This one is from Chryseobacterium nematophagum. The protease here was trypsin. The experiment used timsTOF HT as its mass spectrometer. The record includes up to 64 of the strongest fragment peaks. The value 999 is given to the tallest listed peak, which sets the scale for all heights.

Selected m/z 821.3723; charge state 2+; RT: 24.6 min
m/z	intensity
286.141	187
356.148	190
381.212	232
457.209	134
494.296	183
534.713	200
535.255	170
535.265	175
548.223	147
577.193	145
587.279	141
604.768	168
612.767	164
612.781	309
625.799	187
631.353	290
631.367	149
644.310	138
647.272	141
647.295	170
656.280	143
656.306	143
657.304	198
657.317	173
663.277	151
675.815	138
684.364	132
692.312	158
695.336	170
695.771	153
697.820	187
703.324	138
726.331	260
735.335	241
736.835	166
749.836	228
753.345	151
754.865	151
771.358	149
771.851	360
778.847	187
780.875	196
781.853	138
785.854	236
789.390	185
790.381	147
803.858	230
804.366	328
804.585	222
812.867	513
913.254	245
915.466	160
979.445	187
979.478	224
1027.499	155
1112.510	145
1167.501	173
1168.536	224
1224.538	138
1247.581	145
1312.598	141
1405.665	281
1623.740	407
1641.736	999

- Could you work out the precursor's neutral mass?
  1640.730 Da, which is the difference m/z − 1.00728 multiplied by 2.

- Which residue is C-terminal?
  Lysine, K.

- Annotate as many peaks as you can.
  381.21: y3; 457.21: b6-H2O; 494.30: y4; 612.78: y12++; 631.35: y5; 647.30: y13-H2O++; 656.31: y13++; 663.28: b8; 697.82: y14-H2O++; 726.33: y15-H2O++; 735.34: y15++; 785.85: y16++; 812.87: parent-NH3++; 915.47: y9-CH4SO; 979.48: y9; 1224.54: y12; 1247.58: y13-CH4SO; 1641.74: parent

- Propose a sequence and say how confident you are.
  ATGTSGGMGGSM[Oxidation]HIFSK 95%